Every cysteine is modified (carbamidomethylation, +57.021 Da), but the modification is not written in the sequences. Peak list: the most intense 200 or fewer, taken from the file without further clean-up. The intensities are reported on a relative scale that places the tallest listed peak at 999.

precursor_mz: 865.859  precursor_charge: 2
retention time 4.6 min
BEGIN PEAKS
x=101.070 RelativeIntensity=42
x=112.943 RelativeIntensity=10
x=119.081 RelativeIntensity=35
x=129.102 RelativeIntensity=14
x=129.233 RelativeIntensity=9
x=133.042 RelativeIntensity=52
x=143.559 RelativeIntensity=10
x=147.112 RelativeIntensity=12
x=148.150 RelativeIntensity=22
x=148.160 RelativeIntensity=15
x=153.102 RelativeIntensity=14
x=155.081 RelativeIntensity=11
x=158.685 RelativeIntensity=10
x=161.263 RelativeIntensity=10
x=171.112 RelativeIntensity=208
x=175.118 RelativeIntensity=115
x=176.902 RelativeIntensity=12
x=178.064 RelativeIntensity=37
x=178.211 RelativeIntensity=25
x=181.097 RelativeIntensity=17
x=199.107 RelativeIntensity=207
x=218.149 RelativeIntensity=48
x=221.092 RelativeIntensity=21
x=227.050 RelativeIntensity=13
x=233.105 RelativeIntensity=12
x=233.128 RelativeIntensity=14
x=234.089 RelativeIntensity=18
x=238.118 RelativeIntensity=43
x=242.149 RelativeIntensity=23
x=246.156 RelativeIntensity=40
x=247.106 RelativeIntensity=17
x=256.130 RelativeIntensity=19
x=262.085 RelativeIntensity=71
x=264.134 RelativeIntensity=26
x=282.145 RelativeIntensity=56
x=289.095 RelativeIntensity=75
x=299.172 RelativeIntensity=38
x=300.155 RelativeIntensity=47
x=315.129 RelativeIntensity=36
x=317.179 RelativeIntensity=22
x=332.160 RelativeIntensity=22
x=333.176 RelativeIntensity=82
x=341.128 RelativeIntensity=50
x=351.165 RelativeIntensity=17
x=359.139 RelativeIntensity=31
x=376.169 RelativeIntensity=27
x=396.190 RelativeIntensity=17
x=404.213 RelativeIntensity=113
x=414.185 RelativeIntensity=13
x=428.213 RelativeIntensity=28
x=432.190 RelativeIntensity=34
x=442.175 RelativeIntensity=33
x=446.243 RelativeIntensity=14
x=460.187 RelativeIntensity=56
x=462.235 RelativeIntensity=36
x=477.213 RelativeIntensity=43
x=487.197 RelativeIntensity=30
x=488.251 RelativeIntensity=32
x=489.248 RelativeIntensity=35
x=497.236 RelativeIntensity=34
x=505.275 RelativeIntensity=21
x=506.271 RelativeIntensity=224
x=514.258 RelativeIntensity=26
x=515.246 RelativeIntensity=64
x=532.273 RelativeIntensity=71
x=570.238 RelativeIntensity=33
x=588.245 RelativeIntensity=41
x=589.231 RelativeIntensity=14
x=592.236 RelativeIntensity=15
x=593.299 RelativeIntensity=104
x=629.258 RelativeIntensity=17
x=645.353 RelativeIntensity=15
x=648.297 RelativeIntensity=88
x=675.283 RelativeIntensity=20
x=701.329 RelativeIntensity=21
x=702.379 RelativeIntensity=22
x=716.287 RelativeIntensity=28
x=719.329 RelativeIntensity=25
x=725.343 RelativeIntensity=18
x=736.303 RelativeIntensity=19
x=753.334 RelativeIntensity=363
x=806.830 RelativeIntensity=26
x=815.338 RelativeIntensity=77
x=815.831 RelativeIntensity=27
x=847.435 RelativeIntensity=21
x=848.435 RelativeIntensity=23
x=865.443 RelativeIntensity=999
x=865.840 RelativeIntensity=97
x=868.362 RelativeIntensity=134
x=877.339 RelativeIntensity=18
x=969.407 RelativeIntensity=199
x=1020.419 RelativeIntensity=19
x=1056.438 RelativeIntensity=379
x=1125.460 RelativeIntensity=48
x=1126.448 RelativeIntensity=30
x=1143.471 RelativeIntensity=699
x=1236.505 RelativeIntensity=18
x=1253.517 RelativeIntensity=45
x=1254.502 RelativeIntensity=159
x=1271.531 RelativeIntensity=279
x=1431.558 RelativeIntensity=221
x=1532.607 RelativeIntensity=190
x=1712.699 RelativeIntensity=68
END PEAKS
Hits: {"TPTCQSSTDCSPYAR": 0.99}
Formula: C68H107N21O28S2
Intensity explained: 62%
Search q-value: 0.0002
Order not fixed by the main ion series: P12-Y13
Ions assigned: [(1143.471, "y10+"), (1056.438, "y9+"), (753.334, "y6+"), (1271.531, "y11+"), (506.271, "y4+"), (1431.558, "y12+"), (171.112, "a2+"), (199.107, "b2+"), (969.407, "y8+"), (1532.607, "y13+"), (1254.502, "y11-NH3+"), (868.362, "y7+"), (175.118, "y1+"), (593.299, "y5+"), (815.338, "y14++"), (289.095, "int(CQ)"), (262.085, "int(TC)"), (460.187, "b4+"), (282.145, "b3-H2O+"), (133.042, "imm C(cam)"), (341.128, "int(PTC-H2O)"), (1125.460, "y10-H2O+"), (300.155, "b3+"), (1253.517, "y11-H2O+"), (101.070, "imm Q"), (588.245, "b5+"), (246.156, "y2+"), (489.248, "y4-NH3+"), (432.190, "a4+"), (442.175, "b4-H2O+"), (570.238, "b5-H2O+"), (359.139, "int(PTC)"), (487.197, "int(PTCQ)"), (1126.448, "y10-NH3+"), (716.287, "y12++"), (332.160, "int(PYA)"), (736.303, "y6-NH3+"), (234.089, "int(TC-CO)"), (181.097, "b2-H2O+")]

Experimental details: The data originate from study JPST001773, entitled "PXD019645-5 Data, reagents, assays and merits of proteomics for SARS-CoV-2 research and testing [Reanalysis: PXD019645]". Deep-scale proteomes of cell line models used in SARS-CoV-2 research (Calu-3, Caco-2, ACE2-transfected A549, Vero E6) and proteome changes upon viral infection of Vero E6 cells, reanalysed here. Proteins were proteolysed with trypsin. Instrument used: Orbitrap Fusion Lumos.